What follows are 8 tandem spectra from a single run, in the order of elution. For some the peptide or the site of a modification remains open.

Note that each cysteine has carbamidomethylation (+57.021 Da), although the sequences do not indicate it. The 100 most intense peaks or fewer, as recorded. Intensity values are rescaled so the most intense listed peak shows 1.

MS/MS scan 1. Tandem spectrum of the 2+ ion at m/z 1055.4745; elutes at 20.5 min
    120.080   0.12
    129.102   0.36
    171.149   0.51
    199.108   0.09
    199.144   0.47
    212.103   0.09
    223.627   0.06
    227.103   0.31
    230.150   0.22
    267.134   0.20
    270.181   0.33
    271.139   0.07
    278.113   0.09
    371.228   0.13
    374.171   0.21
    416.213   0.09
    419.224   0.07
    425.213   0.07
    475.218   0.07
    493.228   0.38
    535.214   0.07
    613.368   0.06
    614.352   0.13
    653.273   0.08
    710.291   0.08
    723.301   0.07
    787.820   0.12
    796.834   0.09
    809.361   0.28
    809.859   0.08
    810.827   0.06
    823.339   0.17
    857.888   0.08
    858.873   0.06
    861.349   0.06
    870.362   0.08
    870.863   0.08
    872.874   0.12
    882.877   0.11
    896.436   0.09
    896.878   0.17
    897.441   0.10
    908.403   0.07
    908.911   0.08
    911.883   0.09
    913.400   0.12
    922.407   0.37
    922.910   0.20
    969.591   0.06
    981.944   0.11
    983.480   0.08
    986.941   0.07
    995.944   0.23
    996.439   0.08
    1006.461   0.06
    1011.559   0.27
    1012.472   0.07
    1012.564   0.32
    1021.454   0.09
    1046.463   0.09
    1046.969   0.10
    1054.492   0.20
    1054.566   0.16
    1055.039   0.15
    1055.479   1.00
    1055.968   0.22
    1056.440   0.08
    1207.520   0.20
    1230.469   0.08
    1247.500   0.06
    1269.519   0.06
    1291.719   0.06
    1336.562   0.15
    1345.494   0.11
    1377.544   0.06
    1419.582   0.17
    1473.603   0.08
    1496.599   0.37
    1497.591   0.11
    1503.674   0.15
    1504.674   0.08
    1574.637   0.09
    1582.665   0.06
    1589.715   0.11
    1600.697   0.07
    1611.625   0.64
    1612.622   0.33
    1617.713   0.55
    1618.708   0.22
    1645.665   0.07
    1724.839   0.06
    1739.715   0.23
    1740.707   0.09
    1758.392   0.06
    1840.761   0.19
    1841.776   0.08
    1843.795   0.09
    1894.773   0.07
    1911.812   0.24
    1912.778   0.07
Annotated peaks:
- y2 +FT, 267.134
- y4 +PE, 493.228
- y8, 1021.454
- y10 +GE, 1207.520
- y11 +E, 1336.562
- y12 +C, 1496.599
- y13 +D, 1611.625
- y14 +K, 1739.715
- y14++, 870.362
- y15 +T, 1840.761
- y16 +A, 1911.812
- b2 +VV, 199.144
- b3 +A, 270.181
- b4 +T, 371.228
- b6 +KD, 614.352
- b13, 1503.674
- b14 +N, 1617.713
- b14++, 809.361
- b15++ +P, 857.888
- b16 +E, 1843.795
- b16++, 922.407
- b17++ +F, 995.944
- y4-H2O, 475.218
- y14-H2O++, 861.349
- y15-H2O++, 911.883
- y16-NH3, 1894.773
- b14-NH3, 1600.697
- b16-H2O++, 913.400
- b17-H2O++, 986.941
- a2, 171.149
- a14, 1589.715
- prec-H2O++, 1046.463
- prec++, 1055.479
- int(PE-CO), 199.108
- int(NP), 212.103
- int(PE), 227.103
- int(TK), 230.150
- int(PEF), 374.171
- int(ATKD), 416.213
- imm(F), 120.080
- b14++ isotope, 809.859
- y14++ isotope, 870.863
- b16++ isotope, 922.910
- b17++ isotope, 996.439
- prec-H2O++ isotope, 1046.969
- y12 isotope, 1497.591
- b13 isotope, 1504.674
- y13 isotope, 1612.622
- b14 isotope, 1618.708
- y14 isotope, 1740.707
- y15 isotope, 1841.776
Possible peptides:
- VVATKDCEGEREENPEFT [99%]
Mods: only the fixed ones
Calculated monoisotopic mass: 2108.9321 Da
Matched intensity: 67%
From protein: Protein THEMIS2 (THEMIS2, Q5TEJ8)
Measured neutral mass: 2108.934 Da
Residues the ladder does not order: G9-E10, R11-E13

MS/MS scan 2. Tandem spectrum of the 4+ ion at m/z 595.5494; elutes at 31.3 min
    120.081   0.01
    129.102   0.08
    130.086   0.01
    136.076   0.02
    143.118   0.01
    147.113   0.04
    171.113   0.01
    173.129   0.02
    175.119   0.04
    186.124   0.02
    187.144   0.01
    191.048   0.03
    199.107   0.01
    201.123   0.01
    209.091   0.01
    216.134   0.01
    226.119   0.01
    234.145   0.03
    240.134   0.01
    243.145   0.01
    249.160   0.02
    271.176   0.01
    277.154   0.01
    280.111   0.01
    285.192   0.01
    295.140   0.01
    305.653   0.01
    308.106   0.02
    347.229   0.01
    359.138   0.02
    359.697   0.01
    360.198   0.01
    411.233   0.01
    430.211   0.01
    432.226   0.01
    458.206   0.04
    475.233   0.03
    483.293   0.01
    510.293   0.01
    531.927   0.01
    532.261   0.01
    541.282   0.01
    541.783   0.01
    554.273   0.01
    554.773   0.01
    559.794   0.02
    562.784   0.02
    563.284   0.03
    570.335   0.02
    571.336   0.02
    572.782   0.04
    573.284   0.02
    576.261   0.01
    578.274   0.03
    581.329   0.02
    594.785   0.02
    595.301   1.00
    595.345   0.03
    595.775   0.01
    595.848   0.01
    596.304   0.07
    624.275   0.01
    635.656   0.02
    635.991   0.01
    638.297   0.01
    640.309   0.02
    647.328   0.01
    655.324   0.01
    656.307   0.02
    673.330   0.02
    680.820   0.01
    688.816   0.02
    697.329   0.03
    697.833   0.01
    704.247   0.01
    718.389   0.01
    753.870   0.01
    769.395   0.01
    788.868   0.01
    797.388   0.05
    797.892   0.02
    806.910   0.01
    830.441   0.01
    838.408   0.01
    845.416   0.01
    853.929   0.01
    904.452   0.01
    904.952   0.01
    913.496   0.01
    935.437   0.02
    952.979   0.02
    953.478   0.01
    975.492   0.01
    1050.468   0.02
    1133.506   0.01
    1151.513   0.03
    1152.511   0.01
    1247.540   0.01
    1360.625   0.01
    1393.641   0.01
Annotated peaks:
- y1 +K, 147.113
- y2 +S, 234.145
- y3 +L, 347.229
- y4 +Y, 510.293
- y5 +A, 581.329
- y6 +H, 718.389
- y6++, 359.697
- y6+++, 240.134
- y8 +GC, 935.437
- y9 +D, 1050.468
- y10 +T, 1151.513
- y10++, 576.261
- y11++ +K, 640.309
- y12 +N, 1393.641
- y12++, 697.329
- y13++ +I, 753.870
- y14++ +S, 797.388
- y14+++, 531.927
- y15++ +I, 853.929
- y16++ +T, 904.452
- y17++ +P, 952.979
- y17+++, 635.656
- b1 +(+43.01)-M(+15.99), 191.048
- b4 +GKV, 475.233
- b6 +PT, 673.330
- y1-H2O, 129.102
- y1-NH3, 130.086
- y2-H2O, 216.134
- y10-H2O, 1133.506
- y12-NH3++, 688.816
- y14-NH3++, 788.868
- y15-NH3++, 845.416
- b3-NH3, 359.138
- b4-CH4SO, 411.233
- b4-NH3, 458.206
- b5-H2O, 554.273
- b6-H2O, 655.324
- b6-NH3, 656.307
- b7-NH3, 769.395
- b10-H2O++, 541.783
- int(PT-CO), 171.113
- int(IS-CO), 173.129
- int(GK), 186.124
- int(PT), 199.107
- int(IS), 201.123
- int(NK), 243.145
- int(YL-CO), 249.160
- int(YL), 277.154
- int(GKV), 285.192
- imm(Y), 136.076
- y6++ isotope, 360.198
- y14+++ isotope, 532.261
- y17+++ isotope, 635.991
- y12++ isotope, 697.833
- y14++ isotope, 797.892
- y16++ isotope, 904.952
- y17++ isotope, 953.478
- y10 isotope, 1152.511
Possible peptides:
- (+43.01)-M(+15.99)GKVPTISINKTDGCHAYLSK [99%]
Mods: carbamylation on the N-terminus and oxidation on M1
Calculated monoisotopic mass: 2378.1723 Da
Matched intensity: 38%
From protein: Adenylyl cyclase-associated protein 1 (CAP1, Q01518)
Measured neutral mass: 2378.168 Da
Residues the ladder does not order: G2-V4, G14-C15

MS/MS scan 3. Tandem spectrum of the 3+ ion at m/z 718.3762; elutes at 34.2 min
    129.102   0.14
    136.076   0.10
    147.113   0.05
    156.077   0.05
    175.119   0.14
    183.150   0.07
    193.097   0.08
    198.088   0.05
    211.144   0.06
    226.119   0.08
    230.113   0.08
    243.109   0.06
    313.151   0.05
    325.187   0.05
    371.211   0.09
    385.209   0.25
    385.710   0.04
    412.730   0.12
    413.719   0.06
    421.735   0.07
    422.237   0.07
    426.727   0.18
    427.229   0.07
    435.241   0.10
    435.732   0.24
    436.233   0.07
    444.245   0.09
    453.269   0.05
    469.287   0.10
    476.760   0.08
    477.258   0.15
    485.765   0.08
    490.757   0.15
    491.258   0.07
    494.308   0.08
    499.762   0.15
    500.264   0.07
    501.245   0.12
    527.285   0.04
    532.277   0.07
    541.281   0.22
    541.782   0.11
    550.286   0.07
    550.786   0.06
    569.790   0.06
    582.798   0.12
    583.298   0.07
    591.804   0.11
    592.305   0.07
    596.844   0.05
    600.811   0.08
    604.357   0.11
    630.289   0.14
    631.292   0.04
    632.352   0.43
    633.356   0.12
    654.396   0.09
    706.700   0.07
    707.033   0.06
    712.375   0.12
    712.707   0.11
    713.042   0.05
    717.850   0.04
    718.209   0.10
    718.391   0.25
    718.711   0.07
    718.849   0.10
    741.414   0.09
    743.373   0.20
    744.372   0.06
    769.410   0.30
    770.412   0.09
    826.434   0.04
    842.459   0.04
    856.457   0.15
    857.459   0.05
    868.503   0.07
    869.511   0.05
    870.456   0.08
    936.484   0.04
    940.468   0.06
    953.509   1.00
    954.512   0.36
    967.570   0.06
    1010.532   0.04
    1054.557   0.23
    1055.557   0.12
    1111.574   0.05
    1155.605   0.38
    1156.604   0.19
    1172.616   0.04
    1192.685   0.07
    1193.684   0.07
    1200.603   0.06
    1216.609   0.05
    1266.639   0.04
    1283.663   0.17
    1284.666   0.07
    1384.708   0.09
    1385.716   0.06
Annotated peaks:
- y1 +R, 175.119
- y3 +YY, 501.245
- y4 +E, 630.289
- y5 +I, 743.373
- y6 +L, 856.457
- y7 +P, 953.509
- y7++, 477.258
- y8 +T, 1054.557
- y9 +T, 1155.605
- y10 +Q, 1283.663
- y11 +T, 1384.708
- b4, 469.287
- b5 +Y, 632.352
- b6 +H, 769.410
- b6++, 385.209
- b7 +T, 870.456
- b7++, 435.732
- b8++ +Q, 499.762
- b9++ +T, 550.286
- b10 +T, 1200.603
- b10++, 600.811
- y7-NH3, 936.484
- y9-NH3++, 569.790
- y10-NH3, 1266.639
- b7-H2O++, 426.727
- b8-H2O++, 490.757
- b9-H2O++, 541.281
- b10-H2O++, 591.804
- a5, 604.357
- a6, 741.414
- a7, 842.459
- a10, 1172.616
- prec-H2O+++, 712.375
- int(PL-CO), 183.150
- int(PL), 211.144
- int(TQ), 230.113
- int(PLIE), 453.269
- imm(Y), 136.076
- b6++ isotope, 385.710
- b7-H2O++ isotope, 427.229
- b7++ isotope, 436.233
- b8-H2O++ isotope, 491.258
- b8++ isotope, 500.264
- b9-H2O++ isotope, 541.782
- b9++ isotope, 550.786
- b10-H2O++ isotope, 592.305
- y4 isotope, 631.292
- b5 isotope, 633.356
- prec-H2O+++ isotope, 712.707
- prec-H2O+++ 2nd isotope, 713.042
- y5 isotope, 744.372
- b6 isotope, 770.412
- y6 isotope, 857.459
- y7 isotope, 954.512
- y8 isotope, 1055.557
- y9 isotope, 1156.604
- y10 isotope, 1284.666
- y11 isotope, 1385.716
Possible peptides:
- RLQAYHTQTTPLIEYYR [99%]
Mods: none
Calculated monoisotopic mass: 2152.1065 Da
Matched intensity: 72%
From protein: Adenylate kinase 2, mitochondrial (AK2, P54819)
Measured neutral mass: 2152.107 Da
Residues the ladder does not order: R1-A4

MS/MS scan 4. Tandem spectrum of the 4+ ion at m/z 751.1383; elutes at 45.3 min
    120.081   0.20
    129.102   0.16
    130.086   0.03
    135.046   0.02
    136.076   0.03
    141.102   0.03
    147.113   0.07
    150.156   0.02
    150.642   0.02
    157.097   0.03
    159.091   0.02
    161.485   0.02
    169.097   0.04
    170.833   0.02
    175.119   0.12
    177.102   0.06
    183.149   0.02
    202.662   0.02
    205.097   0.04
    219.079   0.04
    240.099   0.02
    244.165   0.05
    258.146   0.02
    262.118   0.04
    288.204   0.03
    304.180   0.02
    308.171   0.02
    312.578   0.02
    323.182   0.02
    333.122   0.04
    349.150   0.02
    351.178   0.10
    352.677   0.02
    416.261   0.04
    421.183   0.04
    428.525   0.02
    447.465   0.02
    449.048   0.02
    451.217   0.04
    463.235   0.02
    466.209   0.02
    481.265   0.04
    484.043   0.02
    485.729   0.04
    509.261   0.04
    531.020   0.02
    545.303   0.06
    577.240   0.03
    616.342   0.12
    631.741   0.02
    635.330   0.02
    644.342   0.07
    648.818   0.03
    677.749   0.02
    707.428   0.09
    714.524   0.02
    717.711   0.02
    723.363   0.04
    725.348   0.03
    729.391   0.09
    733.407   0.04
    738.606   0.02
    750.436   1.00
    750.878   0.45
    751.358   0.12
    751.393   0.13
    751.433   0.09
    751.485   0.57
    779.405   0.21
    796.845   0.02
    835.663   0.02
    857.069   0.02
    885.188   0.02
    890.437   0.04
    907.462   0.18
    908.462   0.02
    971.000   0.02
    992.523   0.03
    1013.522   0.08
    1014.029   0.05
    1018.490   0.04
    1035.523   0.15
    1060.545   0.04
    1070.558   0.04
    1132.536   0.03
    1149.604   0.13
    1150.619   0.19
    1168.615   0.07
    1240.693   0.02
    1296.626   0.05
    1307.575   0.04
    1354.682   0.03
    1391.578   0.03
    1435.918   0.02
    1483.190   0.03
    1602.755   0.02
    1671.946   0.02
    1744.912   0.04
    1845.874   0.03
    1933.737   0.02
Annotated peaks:
- y1 +R, 175.119
- y2 +L, 288.204
- y3 +Q, 416.261
- y4 +E, 545.303
- y5 +A, 616.342
- y6 +Y, 779.405
- y7 +Q, 907.462
- y8 +Q, 1035.523
- y10 +FN, 1296.626
- y10++, 648.818
- y7-NH3, 890.437
- y8-NH3, 1018.490
- y8-H2O++, 509.261
- y9-NH3, 1132.536
- int(GFFN), 466.209
- imm(F), 120.081
- imm(Y), 136.076
- y7 isotope, 908.462
Possible peptides:
- HGEMRKN(+0.98)HRLKIGFFNQQYAEQLR [80%]
- HGEMRKNHRLKIGFFN(+0.98)QQYAEQLR [5%]
From protein: ATP-binding cassette sub-family F member 1 (ABCF1, Q8NE71)
Measured neutral mass: 3000.524 Da

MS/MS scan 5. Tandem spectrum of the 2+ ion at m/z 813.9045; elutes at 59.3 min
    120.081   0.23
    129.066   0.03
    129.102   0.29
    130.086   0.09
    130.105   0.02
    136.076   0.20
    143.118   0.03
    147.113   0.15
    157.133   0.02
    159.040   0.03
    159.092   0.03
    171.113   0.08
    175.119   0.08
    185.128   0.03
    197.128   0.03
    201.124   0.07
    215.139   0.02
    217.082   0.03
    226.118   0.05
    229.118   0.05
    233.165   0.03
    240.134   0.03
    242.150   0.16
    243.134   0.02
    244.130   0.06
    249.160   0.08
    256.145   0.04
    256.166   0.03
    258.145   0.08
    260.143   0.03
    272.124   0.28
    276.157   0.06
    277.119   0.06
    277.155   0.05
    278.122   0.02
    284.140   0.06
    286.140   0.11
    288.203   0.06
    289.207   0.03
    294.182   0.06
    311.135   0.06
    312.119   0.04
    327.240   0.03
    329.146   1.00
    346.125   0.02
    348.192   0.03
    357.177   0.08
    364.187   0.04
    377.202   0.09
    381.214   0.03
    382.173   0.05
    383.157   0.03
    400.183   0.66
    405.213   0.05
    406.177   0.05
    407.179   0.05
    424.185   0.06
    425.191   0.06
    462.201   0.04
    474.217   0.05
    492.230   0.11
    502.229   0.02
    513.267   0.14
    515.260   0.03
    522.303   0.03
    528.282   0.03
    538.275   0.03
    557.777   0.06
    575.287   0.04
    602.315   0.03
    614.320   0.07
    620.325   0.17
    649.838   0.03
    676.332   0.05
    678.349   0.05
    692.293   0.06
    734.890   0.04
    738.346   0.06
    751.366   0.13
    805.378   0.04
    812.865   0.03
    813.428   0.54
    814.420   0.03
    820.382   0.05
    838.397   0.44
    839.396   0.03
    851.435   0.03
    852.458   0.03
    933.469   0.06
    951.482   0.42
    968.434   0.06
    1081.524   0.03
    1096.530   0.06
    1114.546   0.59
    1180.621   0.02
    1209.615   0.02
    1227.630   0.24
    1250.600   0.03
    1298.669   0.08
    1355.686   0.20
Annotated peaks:
- y1 +K, 147.113
- y2 +E, 276.157
- y3 +T, 377.202
- y4 +D, 492.230
- y5 +K, 620.325
- y6 +M, 751.366
- y7 +S, 838.397
- y8 +L, 951.482
- y9 +Y, 1114.546
- y9++, 557.777
- y10 +L, 1227.630
- y10++, 614.320
- y11 +A, 1298.669
- y11++, 649.838
- y12 +G, 1355.686
- y12++, 678.349
- y13++ +L, 734.890
- b1 +(+43.01)-D, 159.040
- b2 +L, 272.124
- b3 +G, 329.146
- b4 +A, 400.183
- b5 +L, 513.267
- b6 +Y, 676.332
- b11, 1250.600
- y1-H2O, 129.102
- y1-NH3, 130.086
- y2-H2O, 258.145
- y4-H2O, 474.217
- y5-H2O, 602.315
- y7-H2O, 820.382
- y8-H2O, 933.469
- y9-H2O, 1096.530
- y10-H2O, 1209.615
- b3-H2O, 311.135
- b4-H2O, 382.173
- a2, 244.130
- int(GA), 129.066
- int(LG-CO), 143.118
- int(AL-CO), 157.133
- int(LG), 171.113
- int(AL), 185.128
- int(LS), 201.124
- int(DT), 217.082
- int(LGA), 242.150
- int(LY-CO), 249.160
- int(MK), 260.143
- int(LY), 277.155
- int(DTE), 346.125
- int(ALY), 348.192
- int(YLS), 364.187
- int(GALY), 405.213
- int(SMKD), 462.201
- imm(Y), 136.076
- y1-H2O isotope, 130.105
- y7 isotope, 839.396
Possible peptides:
- (+43.01)-DLGALYLSMKDTEK [99%]
Mods: carbamylation on the N-terminus
Calculated monoisotopic mass: 1625.7971 Da
Matched intensity: 73%
From protein: Pleckstrin (PLEK, P08567)
Measured neutral mass: 1625.794 Da
Residues the ladder does not order: none

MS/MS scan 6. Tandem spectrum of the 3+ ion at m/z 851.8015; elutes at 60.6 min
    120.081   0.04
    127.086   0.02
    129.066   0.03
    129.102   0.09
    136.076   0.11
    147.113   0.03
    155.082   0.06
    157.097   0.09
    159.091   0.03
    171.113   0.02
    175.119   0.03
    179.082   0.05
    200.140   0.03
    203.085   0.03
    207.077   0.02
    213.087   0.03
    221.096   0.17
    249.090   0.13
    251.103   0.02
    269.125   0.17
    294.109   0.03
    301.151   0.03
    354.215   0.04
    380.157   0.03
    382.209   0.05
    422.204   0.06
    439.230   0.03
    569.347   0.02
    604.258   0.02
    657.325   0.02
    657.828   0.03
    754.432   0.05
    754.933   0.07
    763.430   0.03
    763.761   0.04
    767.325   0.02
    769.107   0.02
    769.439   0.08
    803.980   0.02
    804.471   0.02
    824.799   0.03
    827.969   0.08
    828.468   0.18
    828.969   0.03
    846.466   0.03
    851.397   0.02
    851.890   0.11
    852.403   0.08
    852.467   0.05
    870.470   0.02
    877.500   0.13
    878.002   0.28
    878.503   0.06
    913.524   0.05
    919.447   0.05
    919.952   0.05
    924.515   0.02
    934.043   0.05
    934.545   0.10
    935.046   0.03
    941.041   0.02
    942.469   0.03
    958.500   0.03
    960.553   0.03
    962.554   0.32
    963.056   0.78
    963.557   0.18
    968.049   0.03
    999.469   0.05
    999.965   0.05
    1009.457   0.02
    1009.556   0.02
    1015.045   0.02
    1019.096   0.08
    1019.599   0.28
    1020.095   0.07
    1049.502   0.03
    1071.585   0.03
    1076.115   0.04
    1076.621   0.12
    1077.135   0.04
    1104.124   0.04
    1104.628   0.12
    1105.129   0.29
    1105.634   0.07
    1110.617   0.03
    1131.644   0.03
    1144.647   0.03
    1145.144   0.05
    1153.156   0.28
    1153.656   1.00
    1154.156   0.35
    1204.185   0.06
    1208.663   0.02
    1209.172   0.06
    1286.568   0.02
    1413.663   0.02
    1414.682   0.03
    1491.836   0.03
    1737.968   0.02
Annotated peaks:
- y8, 870.470
- y14++, 754.432
- y15++ +F, 827.969
- y16++ +V, 877.500
- y17++ +I, 934.043
- y18++ +G, 962.554
- y19++ +L, 1019.096
- y20++ +N, 1076.115
- y21++ +G, 1104.628
- y22++ +P, 1153.156
- y22+++, 769.107
- b2 +M(+15.99)T, 249.090
- y22-NH3++, 1144.647
- a2, 221.096
- int(PGN), 269.125
- int(PGNL), 382.209
- int(PGNLG), 439.230
- imm(F), 120.081
- y14++ isotope, 754.933
- y16++ isotope, 878.002
- y16++ 2nd isotope, 878.503
- y17++ isotope, 934.545
- y17++ 2nd isotope, 935.046
- y21++ isotope, 1105.129
- y21++ 2nd isotope, 1105.634
- y22-NH3++ isotope, 1145.144
Possible peptides:
- M(+15.99)TPGNLGIVFGPTLLRPRPTEATV [90%]
Mods: oxidation on M1
Calculated monoisotopic mass: 2552.3785 Da
Matched intensity: 34%
From protein: Rho GTPase-activating protein 45 (ARHGAP45, Q92619)
Measured neutral mass: 2552.383 Da
Residues the ladder does not order: M1-T2, G11-R16, P17-V24

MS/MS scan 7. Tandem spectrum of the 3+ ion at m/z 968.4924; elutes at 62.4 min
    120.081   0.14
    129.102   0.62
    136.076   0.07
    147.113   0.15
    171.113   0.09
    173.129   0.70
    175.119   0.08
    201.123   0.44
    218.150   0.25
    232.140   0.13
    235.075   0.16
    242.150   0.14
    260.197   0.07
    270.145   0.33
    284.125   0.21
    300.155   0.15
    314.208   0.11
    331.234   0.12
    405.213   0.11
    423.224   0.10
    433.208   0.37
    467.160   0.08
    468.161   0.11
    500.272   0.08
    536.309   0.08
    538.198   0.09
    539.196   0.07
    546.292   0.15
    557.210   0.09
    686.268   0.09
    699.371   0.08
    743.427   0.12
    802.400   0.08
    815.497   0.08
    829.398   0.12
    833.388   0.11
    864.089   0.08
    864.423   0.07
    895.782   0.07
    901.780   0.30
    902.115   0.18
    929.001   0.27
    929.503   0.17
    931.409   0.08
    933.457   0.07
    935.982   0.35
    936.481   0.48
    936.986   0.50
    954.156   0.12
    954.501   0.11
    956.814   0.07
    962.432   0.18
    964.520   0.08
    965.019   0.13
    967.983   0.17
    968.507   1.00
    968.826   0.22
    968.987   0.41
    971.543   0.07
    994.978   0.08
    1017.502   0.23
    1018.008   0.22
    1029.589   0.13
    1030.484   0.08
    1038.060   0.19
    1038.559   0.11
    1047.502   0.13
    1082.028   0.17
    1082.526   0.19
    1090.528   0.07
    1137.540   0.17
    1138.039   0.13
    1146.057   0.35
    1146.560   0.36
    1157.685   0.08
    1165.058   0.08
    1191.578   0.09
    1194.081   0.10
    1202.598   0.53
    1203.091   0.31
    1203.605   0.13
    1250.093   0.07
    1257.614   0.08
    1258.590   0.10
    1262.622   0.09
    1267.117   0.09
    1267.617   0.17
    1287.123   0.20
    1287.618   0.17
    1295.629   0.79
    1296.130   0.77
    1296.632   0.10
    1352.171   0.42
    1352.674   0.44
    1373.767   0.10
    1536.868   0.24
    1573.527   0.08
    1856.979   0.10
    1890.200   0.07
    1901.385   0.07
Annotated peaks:
- y1 +R, 175.119
- y2 +G, 232.140
- y7, 833.388
- y8 +E, 962.432
- y9 +K, 1090.528
- y10 +T, 1191.578
- y11 +A, 1262.622
- y18++, 1017.502
- y19++ +E, 1082.028
- y20++ +Q, 1146.057
- y21++ +L, 1202.598
- y22++ +E, 1267.117
- y23++ +G, 1295.629
- y23+++, 864.089
- y24++ +L, 1352.171
- y24+++, 901.780
- b2 +SL, 201.123
- b3 +L, 314.208
- b5 +GE, 500.272
- y20-NH3++, 1137.540
- y21-NH3++, 1194.081
- y23-NH3++, 1287.123
- a2, 173.129
- int(LGE), 300.155
- y23+++ isotope, 864.423
- y24+++ isotope, 902.115
- y18++ isotope, 1018.008
- y19++ isotope, 1082.526
- y20-NH3++ isotope, 1138.039
- y20++ isotope, 1146.560
- y21++ isotope, 1203.091
- y22++ isotope, 1267.617
- y23-NH3++ isotope, 1287.618
- y23++ isotope, 1296.130
- y23++ 2nd isotope, 1296.632
- y24++ isotope, 1352.674
Possible peptides:
- SLLGELQESQSRLEAATKECQALEGR [99%]
Mods: only the fixed ones
Calculated monoisotopic mass: 2902.4454 Da
Matched intensity: 46%
From protein: NF-kappa-B essential modulator (IKBKG, Q9Y6K9)
Measured neutral mass: 2902.455 Da
Residues the ladder does not order: S1-L2, S9-A15, C20-E24

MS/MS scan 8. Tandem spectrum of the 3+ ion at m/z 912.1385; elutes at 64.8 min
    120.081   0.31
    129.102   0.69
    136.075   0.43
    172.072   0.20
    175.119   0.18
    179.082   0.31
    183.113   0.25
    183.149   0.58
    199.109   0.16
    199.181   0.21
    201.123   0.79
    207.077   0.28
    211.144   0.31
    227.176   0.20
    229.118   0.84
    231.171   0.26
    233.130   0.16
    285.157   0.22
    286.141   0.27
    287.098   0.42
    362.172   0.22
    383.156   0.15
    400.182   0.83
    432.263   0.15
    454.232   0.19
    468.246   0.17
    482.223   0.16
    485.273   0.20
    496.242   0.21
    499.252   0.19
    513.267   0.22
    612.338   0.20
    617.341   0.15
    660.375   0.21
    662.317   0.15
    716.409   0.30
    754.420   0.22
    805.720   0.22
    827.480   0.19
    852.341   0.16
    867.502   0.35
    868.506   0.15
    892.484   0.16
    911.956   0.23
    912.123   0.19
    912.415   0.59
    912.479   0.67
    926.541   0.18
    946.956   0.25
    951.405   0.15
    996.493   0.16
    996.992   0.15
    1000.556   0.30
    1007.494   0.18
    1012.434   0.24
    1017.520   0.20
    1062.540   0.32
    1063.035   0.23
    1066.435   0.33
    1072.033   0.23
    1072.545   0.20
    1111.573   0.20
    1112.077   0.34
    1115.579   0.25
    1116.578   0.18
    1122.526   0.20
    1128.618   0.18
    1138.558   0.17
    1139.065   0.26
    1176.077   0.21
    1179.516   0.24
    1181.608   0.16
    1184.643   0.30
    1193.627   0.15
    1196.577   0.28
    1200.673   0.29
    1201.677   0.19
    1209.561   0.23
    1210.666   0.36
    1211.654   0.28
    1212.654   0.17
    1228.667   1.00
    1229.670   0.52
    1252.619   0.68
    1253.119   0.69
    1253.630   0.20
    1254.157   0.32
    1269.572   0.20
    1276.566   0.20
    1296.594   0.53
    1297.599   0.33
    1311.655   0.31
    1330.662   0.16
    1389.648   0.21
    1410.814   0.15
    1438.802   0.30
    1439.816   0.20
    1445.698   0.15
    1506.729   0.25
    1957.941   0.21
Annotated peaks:
- y2 +LV, 231.171
- y8, 892.484
- y9 +D, 1007.494
- y10 +D, 1122.526
- y11 +S, 1209.561
- y12 +S, 1296.594
- y14 +PI, 1506.729
- y20++, 1111.573
- b2 +ID, 229.118
- b3 +G, 286.141
- b4 +N, 400.182
- b5 +L, 513.267
- b6 +V, 612.338
- b8 +VR, 867.502
- b11 +PYT, 1228.667
- b13 +PI, 1438.802
- b18, 1957.941
- b20++ +KG, 1072.033
- b23++ +FVD, 1252.619
- b4-NH3, 383.156
- b5-NH3, 496.242
- b11-H2O, 1210.666
- b11-NH3, 1211.654
- b14-H2O++, 754.420
- a2, 201.123
- a5, 485.273
- a11, 1200.673
- a13, 1410.814
- int(GN), 172.072
- int(PI-CO), 183.149
- int(TP), 199.109
- int(PI), 211.144
- int(GNL), 285.157
- int(DGN), 287.098
- int(PYT), 362.172
- int(KGFV), 432.263
- imm(F), 120.081
- imm(Y), 136.075
- b8 isotope, 868.506
- y20++ isotope, 1112.077
- a11 isotope, 1201.677
- b11-NH3 isotope, 1212.654
- b11 isotope, 1229.670
- b23++ isotope, 1253.119
- b23++ 2nd isotope, 1253.630
- y12 isotope, 1297.599
- b13 isotope, 1439.816
Possible peptides:
- IDGNLVVRPYTPISSDDDKGFVDLV [99%]
Mods: none
Calculated monoisotopic mass: 2733.3861 Da
Matched intensity: 55%
From protein: NADH-cytochrome b5 reductase 3 (CYB5R3, P00387)
Measured neutral mass: 2733.394 Da
Residues the ladder does not order: I1-D2, V7-R8, P9-T11, P12-I13, K19-G20, F21-D23, L24-V25

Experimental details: The specimen is from Homo sapiens. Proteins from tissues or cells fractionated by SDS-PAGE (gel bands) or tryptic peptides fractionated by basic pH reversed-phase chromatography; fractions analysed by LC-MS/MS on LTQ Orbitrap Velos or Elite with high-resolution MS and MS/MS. Conditions of this sample: clinical group: histologically normal; time: adult; material: natural killer cells; extract: basic reversed-phase peptide fractionation; method: basic reversed-phase fractionation, LTQ Orbitrap Elite; fraction: 02. Fragmentation was done with HCD.